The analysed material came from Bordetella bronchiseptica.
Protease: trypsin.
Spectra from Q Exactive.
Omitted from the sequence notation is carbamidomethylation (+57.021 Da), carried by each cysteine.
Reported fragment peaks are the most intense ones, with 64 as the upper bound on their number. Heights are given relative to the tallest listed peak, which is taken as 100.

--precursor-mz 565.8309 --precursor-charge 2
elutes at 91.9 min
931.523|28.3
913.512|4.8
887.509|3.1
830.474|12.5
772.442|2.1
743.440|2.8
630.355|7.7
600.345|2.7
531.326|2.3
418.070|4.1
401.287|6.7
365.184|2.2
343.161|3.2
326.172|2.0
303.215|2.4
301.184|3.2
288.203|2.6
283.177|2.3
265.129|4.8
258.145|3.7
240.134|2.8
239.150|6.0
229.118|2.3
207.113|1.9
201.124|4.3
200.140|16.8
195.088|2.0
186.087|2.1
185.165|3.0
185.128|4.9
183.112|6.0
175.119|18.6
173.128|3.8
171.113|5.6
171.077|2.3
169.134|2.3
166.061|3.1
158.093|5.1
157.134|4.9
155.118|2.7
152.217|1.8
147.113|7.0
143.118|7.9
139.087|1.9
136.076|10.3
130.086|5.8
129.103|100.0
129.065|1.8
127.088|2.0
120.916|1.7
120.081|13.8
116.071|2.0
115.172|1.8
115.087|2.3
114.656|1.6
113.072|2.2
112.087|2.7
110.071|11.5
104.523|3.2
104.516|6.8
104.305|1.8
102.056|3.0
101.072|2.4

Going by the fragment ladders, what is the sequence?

The neutral mass of the precursor (m/z 565.8309, 2+) is 1129.647 Da.

Start at 19.018 (water plus a proton) and follow the y series from the C-terminus:
y1 175.119: +156.101 = R
y2 288.203: +113.084 = L/I
y3 401.287: +113.084 = L/I
y5 630.355: +229.068 = a gap that may be D + N (this step gives no order)
y6 743.440: +113.085 = L/I
y7 830.474: +87.034 = S
y8 931.523: +101.049 = T
How far from the last y ion to MH+? 199.13 = a gap that may be A + K (this step gives no order)

The b-ion series, read from the N-terminus, with a start of 1.007 (one proton):
b2 200.140: +199.133 = a gap that may be A + K (this step gives no order)
b3 301.184: +101.044 = T

These steps get as far as [gap 199.133]TSL[gap 229.068]LLR, leaving the gaps open. Read L as L or I.

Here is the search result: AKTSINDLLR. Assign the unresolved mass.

The gap of 199.133 is AK, calculated 199.132.
The gap of 229.068 is ND, calculated 229.070.
The whole peptide comes to 1129.646 Da, against 1129.647 measured.

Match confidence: 99%
Matched peaks: {"175.12": "y1", "288.20": "y2", "401.29": "y3", "630.36": "y5", "743.44": "y6", "830.47": "y7", "931.52": "y8", "200.14": "b2", "301.18": "b3", "158.09": "y1-NH3", "913.51": "y8-H2O", "183.11": "b2-NH3", "283.18": "b3-H2O", "343.16": "int IND", "112.09": "immonium R-NH3"}